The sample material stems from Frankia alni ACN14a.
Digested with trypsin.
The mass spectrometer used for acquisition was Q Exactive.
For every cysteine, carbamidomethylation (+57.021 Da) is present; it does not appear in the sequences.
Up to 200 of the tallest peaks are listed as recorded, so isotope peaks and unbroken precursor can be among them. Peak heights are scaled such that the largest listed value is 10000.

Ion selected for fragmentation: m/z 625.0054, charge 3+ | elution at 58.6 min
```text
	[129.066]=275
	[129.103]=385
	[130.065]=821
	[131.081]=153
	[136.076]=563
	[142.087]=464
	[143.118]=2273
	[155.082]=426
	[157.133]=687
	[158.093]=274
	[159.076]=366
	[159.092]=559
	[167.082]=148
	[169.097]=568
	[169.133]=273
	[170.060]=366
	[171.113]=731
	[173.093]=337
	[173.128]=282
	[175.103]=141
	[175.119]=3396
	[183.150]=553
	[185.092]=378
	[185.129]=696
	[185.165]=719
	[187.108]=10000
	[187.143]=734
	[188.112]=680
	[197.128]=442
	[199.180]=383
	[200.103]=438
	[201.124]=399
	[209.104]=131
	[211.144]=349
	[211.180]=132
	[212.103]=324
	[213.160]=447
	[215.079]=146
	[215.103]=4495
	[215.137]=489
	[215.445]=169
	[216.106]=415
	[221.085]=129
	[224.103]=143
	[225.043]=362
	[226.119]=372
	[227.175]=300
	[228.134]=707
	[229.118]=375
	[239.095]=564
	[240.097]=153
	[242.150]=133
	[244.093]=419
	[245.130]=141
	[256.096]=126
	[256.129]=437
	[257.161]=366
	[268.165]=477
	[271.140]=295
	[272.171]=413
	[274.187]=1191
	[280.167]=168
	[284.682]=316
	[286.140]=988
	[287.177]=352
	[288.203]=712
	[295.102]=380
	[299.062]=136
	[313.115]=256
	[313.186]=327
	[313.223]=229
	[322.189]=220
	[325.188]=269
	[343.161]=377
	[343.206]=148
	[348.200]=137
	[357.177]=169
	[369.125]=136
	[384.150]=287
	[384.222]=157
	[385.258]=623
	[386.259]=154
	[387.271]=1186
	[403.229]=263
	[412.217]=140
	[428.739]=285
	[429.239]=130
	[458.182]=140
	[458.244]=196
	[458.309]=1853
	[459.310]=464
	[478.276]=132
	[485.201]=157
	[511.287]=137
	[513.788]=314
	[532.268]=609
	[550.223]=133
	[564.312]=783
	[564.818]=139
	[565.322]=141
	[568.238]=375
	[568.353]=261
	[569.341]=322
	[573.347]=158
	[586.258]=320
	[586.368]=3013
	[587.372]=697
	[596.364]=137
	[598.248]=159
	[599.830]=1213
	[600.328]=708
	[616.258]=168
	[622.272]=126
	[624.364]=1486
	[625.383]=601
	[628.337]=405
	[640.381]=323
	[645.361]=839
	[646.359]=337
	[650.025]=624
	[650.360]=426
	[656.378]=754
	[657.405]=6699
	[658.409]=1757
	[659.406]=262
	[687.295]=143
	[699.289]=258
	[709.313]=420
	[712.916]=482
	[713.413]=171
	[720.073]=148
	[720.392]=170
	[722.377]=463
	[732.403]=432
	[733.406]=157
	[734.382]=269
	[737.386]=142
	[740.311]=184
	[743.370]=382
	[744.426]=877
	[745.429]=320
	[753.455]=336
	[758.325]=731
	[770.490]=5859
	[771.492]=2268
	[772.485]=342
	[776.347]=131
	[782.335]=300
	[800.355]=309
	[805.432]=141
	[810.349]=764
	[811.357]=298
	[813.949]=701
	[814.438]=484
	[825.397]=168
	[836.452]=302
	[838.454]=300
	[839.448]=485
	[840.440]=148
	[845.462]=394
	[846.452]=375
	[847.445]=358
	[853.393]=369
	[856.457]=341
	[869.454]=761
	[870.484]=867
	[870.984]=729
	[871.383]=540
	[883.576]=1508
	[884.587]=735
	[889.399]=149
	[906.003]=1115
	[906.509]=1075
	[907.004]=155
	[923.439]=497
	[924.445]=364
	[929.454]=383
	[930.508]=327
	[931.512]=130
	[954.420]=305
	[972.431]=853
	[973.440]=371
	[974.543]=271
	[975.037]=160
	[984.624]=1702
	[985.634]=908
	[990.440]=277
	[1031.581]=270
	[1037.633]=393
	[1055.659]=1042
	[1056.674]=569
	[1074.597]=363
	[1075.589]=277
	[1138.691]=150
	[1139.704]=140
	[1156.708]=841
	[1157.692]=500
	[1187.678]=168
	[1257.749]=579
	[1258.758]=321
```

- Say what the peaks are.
  - 175.119: y1
- 274.187: y2
- 387.271: y3
- 458.309: y4
- 586.368: y5
- 657.405: y6
- 770.490: y7
- 883.576: y8
- 984.624: y9
- 1055.659: y10
- 1156.708: y11
- 1257.749: y12
- 215.103: b2
- 286.140: b3
- 343.161: b4
- 616.258: b7
- 889.399: b10
- 990.440: b11
- 158.093: y1-NH3
- 257.161: y2-NH3
- 569.341: y5-NH3
- 640.381: y6-NH3
- 753.455: y7-NH3
- 1138.691: y11-H2O
- 870.484: y18-H2O²⁺
- 598.248: b7-H2O
- 699.289: b8-H2O
- 871.383: b10-H2O
- 972.431: b11-H2O
- 187.108: a2
- 129.066: int(AG)
- 131.081: int(GT-CO)
- 143.118: int(VA-CO)
- 155.082: int(TA-H2O)
- 157.133: int(LA-CO)
- 159.076: int(GT)
- 171.113: int(VA)
- 173.093: int(TA)
- 185.129: int(LA)
- 185.165: int(LV-CO)
- 187.143: int(TI-CO)
- 197.128: int(TI-H2O)
- 199.180: int(IL-CO)
- 200.103: int(AQ)
- 213.160: int(LV)
- 215.137: int(TI)
- 227.175: int(IL)
- 228.134: int(VAG)
- 244.093: int(AGD)
- 271.140: int(AQA)
- 313.186: int(LAQ)
- 384.222: int(LAQA)
- 188.112: a2 13C
- 216.106: b2 13C
- 459.310: y4 13C
- 587.372: y5 13C
- 658.409: y6 13C
- 659.406: y6 13C2
- 771.492: y7 13C
- 870.984: y18-H2O²⁺ 13C
- 884.587: y8 13C
- 973.440: b11-H2O 13C
- 985.634: y9 13C
- 1258.758: y12 13C

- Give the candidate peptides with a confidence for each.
  DVAGDGTTTATILAQALVR
Confidence: 0.99

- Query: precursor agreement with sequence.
  The m/z calculates to 625.0057, so the error is -0.5 ppm.

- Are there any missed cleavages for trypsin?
  None present.

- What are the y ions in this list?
  y1, y2, y3, y4, y5, y6, y7, y8, y9, y10, y11 and y12.

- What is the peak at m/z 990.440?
  Ion b11 is the peak at m/z 990.440: the first 11 residues (DVAGDGTTTAT), charge 1+.